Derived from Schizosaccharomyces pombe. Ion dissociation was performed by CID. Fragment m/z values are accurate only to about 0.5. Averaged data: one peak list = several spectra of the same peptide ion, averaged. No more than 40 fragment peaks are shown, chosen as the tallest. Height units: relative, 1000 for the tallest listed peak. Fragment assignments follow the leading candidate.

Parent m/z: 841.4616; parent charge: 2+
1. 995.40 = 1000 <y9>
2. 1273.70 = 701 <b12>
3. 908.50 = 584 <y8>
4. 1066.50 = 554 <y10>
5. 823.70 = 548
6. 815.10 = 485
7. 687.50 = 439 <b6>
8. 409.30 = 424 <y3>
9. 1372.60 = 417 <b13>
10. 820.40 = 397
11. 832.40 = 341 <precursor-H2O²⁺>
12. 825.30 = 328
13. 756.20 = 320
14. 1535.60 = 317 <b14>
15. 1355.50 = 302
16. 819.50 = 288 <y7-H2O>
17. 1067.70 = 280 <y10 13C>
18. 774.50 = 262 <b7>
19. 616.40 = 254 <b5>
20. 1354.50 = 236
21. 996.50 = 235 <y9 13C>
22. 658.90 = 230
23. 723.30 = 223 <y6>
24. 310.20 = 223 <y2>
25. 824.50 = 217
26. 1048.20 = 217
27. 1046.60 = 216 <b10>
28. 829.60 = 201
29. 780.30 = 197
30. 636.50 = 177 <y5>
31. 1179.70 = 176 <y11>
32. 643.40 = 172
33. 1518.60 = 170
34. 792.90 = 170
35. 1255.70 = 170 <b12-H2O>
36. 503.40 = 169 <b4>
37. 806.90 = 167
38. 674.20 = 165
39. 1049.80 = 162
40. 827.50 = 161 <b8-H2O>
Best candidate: FLIEIASANSNIVYK, probability 0.99
PTMs: none; From protein: Midasin (mdn1, O94248); Position in protein: 2323-2337; Taxon: Schizosaccharomyces pombe